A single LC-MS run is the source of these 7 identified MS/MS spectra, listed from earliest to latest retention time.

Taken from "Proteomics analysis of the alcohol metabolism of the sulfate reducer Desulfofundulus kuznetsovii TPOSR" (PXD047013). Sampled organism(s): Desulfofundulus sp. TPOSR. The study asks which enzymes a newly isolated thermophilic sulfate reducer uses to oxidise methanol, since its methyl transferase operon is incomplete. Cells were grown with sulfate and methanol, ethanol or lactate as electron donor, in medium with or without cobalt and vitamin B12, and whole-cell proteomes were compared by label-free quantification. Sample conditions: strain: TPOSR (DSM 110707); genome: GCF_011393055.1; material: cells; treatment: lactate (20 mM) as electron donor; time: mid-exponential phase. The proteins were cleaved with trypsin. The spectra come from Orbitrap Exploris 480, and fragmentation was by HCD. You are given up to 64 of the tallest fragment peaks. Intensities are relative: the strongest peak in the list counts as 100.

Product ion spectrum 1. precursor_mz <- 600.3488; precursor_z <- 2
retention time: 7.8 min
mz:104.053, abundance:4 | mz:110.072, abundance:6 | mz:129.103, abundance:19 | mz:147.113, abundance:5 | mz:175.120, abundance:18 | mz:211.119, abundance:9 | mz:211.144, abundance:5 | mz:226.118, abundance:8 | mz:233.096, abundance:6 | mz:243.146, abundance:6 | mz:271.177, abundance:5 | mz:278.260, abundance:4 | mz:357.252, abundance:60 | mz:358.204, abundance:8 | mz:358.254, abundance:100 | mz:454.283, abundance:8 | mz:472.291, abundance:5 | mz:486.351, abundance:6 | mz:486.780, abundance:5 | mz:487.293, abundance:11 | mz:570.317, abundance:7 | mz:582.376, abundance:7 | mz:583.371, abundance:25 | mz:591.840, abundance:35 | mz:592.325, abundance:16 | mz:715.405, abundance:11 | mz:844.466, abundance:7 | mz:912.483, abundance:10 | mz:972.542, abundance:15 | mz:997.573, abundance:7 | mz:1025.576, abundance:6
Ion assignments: 175.12 y1, 487.29 y4, 715.41 y6, 358.20 y6(2+), 844.47 y7, 972.54 y8, 486.78 y8(2+), 912.48 b8, 1025.58 b9, 271.18 y2-NH3, 211.12 b2-NH3, 997.57 a9, 591.84 precursor-NH3(2+)
Shortlist:
* ARKEVEAQIR 0.99
Chemical formula: C50H90N18O16; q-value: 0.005; Precursor neutral mass: 1198.683 Da

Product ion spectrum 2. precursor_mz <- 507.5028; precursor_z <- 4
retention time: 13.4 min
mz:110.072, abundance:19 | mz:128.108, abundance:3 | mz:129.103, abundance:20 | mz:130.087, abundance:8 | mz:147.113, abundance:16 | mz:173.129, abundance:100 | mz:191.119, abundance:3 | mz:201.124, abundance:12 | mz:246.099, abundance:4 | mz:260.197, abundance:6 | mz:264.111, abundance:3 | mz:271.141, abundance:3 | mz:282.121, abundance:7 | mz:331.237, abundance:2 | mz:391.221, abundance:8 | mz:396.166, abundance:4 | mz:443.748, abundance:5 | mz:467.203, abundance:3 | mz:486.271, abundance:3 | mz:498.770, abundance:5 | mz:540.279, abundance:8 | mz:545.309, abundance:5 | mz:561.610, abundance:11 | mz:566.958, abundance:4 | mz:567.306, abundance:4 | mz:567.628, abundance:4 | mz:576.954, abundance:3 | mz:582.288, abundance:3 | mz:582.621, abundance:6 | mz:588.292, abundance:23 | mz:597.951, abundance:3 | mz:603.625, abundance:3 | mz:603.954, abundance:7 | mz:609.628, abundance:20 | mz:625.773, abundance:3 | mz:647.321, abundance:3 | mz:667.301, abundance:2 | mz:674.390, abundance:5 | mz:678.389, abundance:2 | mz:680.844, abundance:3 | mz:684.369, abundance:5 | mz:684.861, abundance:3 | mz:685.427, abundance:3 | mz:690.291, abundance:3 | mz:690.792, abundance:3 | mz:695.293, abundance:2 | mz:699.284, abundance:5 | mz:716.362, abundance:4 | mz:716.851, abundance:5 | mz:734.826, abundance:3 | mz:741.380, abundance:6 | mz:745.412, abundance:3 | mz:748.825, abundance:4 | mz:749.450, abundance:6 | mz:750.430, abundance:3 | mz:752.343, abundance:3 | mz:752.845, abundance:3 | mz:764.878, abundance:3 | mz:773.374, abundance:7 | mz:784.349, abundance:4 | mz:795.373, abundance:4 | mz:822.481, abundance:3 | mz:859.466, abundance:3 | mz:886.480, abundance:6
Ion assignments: 147.11 y1, 260.20 y2, 331.24 y3, 678.39 y6, 886.48 y8, 443.75 y8(2+), 680.84 y12(2+), 716.36 y13(2+), 773.37 y14(2+), 561.61 y15(3+), 609.63 y17(3+), 647.32 y18(3+), 201.12 b2, 129.10 y1-H2O, 130.09 y1-NH3, 685.43 y7-CH4SO, 822.48 y8-CH4SO, 741.38 y14-CH4SO(2+), 764.88 y14-NH3(2+), 173.13 a2, 264.11 int. GSH-H2O, 282.12 int. GSH, 396.17 int. GSHN, 110.07 Imm-H
Shortlist:
* SLGSHNANNM(ox)VHATM(ox)VALK 0.99
Chemical formula: C83H139N27O28S2; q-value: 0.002; Precursor neutral mass: 2025.982 Da

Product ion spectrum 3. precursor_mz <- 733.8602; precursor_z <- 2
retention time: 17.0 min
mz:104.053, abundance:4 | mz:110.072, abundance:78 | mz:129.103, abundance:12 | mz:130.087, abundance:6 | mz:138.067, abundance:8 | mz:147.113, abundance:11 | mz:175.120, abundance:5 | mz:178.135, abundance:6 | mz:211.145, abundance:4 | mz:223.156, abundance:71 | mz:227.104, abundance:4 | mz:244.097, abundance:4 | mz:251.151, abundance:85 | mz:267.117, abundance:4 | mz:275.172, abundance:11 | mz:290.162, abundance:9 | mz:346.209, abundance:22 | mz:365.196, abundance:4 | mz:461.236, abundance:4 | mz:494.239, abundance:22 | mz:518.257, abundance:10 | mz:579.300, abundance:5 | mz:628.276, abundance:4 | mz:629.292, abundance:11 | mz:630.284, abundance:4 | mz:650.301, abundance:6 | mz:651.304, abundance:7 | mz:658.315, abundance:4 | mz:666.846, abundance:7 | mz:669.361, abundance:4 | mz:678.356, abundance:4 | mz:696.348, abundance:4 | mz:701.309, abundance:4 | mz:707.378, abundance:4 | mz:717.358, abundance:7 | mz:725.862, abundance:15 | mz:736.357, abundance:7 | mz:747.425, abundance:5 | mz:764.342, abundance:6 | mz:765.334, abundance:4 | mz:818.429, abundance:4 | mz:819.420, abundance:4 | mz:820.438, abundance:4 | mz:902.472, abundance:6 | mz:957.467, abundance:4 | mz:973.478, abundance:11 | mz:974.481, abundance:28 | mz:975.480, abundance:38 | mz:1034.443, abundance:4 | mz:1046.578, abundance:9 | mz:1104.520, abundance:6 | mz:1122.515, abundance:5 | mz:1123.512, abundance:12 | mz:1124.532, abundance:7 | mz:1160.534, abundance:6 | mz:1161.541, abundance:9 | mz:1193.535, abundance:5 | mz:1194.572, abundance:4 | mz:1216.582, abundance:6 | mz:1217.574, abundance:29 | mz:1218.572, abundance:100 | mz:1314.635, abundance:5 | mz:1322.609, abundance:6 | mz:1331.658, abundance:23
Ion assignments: 147.11 y1, 275.17 y3, 346.21 y4, 461.24 y5, 518.26 y6, 973.48 y10, 1216.58 y13, 251.15 b2, 365.20 b4, 494.24 b5, 818.43 b8, 129.10 y1-H2O, 130.09 y1-NH3, 290.16 b3-H2O, 223.16 a2, 211.15 int. PL, 227.10 int. EP, 628.28 int. PLNMGD, 104.05 Imm-M, 110.07 Imm-H
Shortlist:
* HLGGEPLNMGDAGAK 0.99
Chemical formula: C61H99N19O21S; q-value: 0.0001; Precursor neutral mass: 1465.706 Da

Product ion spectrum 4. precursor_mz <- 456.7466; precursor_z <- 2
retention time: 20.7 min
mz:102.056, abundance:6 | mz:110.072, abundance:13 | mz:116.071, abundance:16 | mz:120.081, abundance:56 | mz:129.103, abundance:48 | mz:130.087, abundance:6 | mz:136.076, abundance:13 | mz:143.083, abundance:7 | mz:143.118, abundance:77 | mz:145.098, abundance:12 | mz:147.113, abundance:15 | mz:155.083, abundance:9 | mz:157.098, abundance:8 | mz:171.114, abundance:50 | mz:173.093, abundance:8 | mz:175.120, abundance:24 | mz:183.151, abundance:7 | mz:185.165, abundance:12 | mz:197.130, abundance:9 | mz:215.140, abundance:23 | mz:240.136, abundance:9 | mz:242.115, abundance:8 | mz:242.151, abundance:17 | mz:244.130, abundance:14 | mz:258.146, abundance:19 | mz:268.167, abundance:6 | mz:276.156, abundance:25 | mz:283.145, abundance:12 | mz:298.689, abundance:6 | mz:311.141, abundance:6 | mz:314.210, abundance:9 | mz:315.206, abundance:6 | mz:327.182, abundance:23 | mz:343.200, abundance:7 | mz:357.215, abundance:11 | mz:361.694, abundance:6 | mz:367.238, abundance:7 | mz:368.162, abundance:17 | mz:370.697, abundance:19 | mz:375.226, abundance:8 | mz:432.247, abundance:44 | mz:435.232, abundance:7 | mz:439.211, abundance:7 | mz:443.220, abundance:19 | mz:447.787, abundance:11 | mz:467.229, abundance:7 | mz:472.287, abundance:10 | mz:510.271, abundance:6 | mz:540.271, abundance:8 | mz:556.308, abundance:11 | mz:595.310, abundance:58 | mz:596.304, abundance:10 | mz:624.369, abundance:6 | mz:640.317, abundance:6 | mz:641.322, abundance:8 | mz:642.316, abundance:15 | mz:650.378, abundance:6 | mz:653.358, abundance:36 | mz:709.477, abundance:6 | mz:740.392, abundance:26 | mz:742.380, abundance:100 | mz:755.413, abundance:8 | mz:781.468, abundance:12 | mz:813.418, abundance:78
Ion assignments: 147.11 y1, 276.16 y2, 375.23 y3, 432.25 y4, 595.31 y5, 742.38 y6, 813.42 y7, 171.11 b2, 129.10 y1-H2O, 130.09 y1-NH3, 258.15 y2-H2O, 357.22 y3-H2O, 143.12 a2, 157.10 int. GV, 283.15 int. FY-CO, 311.14 int. FY, 368.16 int. FYG, 467.23 int. FYGV, 102.06 Imm-E, 120.08 Imm-F, 136.08 Imm-Y
Shortlist:
* VAFYGVEK 0.99
Chemical formula: C44H65N9O12; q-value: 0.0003; Precursor neutral mass: 911.479 Da

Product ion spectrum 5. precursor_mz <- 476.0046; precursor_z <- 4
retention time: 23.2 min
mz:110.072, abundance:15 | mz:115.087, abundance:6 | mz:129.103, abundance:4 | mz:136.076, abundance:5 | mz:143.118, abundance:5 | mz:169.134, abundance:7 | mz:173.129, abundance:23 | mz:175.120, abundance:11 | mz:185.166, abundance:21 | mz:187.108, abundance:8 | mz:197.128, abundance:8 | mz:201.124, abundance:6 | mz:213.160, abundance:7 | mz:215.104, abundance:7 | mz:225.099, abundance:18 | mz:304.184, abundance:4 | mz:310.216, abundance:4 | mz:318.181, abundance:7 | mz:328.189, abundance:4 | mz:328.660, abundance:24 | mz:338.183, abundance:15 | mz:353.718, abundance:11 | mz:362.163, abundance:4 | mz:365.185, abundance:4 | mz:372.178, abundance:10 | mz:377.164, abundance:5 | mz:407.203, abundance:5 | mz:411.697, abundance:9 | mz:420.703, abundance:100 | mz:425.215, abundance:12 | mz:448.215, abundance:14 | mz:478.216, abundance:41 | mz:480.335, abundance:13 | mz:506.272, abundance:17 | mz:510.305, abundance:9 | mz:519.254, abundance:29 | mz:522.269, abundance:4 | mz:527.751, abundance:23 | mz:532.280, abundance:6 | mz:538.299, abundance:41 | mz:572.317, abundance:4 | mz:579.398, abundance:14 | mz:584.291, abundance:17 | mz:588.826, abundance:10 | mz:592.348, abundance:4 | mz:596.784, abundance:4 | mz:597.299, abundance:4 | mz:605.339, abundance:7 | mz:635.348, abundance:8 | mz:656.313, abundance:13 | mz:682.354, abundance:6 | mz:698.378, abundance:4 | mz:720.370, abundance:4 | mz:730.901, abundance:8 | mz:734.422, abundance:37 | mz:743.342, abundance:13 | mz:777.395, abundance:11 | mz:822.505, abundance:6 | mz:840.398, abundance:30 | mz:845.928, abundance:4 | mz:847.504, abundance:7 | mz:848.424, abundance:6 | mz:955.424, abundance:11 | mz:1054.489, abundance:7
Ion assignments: 175.12 y1, 448.22 y4, 519.25 y5, 656.31 y6, 328.66 y6(2+), 743.34 y7, 372.18 y7(2+), 840.40 y8, 420.70 y8(2+), 955.42 y9, 478.22 y9(2+), 1054.49 y10, 527.75 y10(2+), 584.29 y11(2+), 682.35 y13(2+), 201.12 b2, 425.22 b4, 538.30 b5, 635.35 b6, 318.18 b6(2+), 734.42 b7, 847.50 b8, 411.70 y8-H2O(2+), 407.20 b4-H2O, 173.13 a2, 510.31 a5, 169.13 int. PV-CO, 185.17 int. VI-CO, 187.11 int. VD-CO, 197.13 int. PV, 213.16 int. VI, 215.10 int. VD, 225.10 int. SH, 328.19 int. IVD, 338.18 int. LSH, 110.07 Imm-H
Shortlist:
* SLSHLPVIVDPSHATGDR 0.99
Chemical formula: C82H133N25O27; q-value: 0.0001; Precursor neutral mass: 1899.989 Da

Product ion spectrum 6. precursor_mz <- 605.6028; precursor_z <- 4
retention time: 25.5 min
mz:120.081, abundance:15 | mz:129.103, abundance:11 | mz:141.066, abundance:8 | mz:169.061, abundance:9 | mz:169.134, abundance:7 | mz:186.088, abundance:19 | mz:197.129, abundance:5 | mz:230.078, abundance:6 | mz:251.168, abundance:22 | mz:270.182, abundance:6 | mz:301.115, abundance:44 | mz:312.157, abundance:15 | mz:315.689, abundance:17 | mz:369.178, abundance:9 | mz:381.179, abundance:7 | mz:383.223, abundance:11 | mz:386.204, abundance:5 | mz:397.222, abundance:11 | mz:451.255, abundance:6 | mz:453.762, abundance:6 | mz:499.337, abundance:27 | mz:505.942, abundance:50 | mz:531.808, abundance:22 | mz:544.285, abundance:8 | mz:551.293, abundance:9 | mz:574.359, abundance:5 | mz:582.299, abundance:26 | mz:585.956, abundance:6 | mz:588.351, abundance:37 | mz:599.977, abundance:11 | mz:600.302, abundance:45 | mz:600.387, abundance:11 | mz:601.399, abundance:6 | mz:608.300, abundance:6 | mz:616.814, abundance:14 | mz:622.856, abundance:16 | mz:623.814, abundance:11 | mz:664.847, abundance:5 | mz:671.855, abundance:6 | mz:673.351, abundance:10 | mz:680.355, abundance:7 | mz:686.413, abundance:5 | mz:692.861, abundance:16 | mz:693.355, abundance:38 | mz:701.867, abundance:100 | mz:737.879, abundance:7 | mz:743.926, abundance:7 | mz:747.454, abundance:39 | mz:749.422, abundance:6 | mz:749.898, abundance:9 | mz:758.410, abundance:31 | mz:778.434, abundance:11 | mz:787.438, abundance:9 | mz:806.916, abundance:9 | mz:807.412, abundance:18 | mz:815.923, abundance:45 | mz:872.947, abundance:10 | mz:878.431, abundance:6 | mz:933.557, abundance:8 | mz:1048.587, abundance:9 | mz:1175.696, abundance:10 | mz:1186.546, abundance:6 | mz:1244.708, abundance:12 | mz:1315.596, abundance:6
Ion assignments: 499.34 y4, 600.39 y5, 747.45 y6, 933.56 y8, 1048.59 y9, 383.22 y10(3+), 1244.71 y11, 622.86 y11(2+), 680.36 b6, 397.22 b7(2+), 453.76 b8(2+), 531.81 b10(2+), 1175.70 b11, 588.35 b11(2+), 686.41 b13(2+), 743.93 b14(2+), 787.44 b15(2+), 129.10 y1-H2O, 778.43 b15-H2O(2+), 270.18 int. IGV, 312.16 int. PVD, 120.08 Imm-F
Shortlist:
* NKKGDHIIGVIPVDSVFTPVRK 0.99
Chemical formula: C110H183N31O30; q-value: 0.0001; Precursor neutral mass: 2418.382 Da

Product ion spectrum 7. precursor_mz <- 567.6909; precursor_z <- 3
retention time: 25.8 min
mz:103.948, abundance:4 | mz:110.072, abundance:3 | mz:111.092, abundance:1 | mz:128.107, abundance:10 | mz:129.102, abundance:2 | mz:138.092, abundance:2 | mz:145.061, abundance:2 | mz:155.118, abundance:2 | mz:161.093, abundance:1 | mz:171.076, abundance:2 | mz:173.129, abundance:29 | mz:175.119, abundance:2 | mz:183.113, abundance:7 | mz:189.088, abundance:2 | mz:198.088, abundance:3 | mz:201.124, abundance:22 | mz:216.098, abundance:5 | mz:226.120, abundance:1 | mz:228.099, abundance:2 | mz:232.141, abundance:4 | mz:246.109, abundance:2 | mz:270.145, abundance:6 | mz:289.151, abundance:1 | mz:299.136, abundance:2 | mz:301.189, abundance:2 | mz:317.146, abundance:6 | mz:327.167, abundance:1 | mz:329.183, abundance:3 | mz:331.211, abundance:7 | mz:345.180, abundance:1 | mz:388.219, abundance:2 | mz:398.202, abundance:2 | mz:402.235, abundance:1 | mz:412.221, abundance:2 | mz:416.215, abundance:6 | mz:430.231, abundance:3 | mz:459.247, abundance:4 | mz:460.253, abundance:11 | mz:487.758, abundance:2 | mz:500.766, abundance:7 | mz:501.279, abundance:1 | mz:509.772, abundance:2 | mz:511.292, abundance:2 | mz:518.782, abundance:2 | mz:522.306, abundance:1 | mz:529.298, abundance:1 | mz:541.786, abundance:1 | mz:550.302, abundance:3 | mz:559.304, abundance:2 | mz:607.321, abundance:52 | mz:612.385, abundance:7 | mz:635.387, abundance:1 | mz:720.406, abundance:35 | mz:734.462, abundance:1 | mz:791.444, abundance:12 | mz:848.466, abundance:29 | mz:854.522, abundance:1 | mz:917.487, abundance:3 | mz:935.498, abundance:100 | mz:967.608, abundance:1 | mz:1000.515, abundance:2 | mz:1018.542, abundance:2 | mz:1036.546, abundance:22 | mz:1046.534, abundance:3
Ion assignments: 175.12 y1, 612.39 y6, 854.52 y8, 967.61 y9, 522.31 b5, 635.39 b6, 734.46 b7, 110.07 Imm-H
Shortlist:
* HTLAVLVLNKPGVLAR 0.90
Chemical formula: C78H137N23O19; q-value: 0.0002; Precursor neutral mass: 1700.051 Da